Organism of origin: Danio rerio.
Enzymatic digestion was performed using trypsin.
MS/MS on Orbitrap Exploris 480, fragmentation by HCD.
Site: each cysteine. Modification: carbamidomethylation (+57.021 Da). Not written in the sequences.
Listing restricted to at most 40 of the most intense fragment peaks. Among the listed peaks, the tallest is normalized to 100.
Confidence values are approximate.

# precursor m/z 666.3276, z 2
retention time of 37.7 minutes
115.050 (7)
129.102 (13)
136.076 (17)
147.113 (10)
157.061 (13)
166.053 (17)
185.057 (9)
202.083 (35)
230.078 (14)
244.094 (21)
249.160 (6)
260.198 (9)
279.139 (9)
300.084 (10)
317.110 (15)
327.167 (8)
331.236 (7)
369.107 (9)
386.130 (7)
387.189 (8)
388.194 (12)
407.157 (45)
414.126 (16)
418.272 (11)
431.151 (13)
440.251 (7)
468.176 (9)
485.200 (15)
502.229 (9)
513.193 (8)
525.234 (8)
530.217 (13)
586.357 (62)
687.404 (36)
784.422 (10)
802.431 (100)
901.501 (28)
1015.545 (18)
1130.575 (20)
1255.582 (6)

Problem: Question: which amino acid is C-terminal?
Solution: Lysine, K.

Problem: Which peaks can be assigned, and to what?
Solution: y1-H2O (129.102); y1 (147.113); b2-NH3 (185.057); b2 (202.083); int. ND (230.078); y2 (260.198); b3-NH3 (300.084); b3 (317.110); int. PASA (327.167); y3 (331.236); b4-NH3 (414.126); y4 (418.272); b4 (431.151); int. PASAL (440.251); a5 (502.229); b5-NH3 (513.193); b5 (530.217); y6 (586.357); y7 (687.404); y8-H2O (784.422); y8 (802.431); y9 (901.501); y10 (1015.545); y11 (1130.575)

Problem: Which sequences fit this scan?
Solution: SNDNVDTPASALK, probability 99%

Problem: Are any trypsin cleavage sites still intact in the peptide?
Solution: The peptide contains none.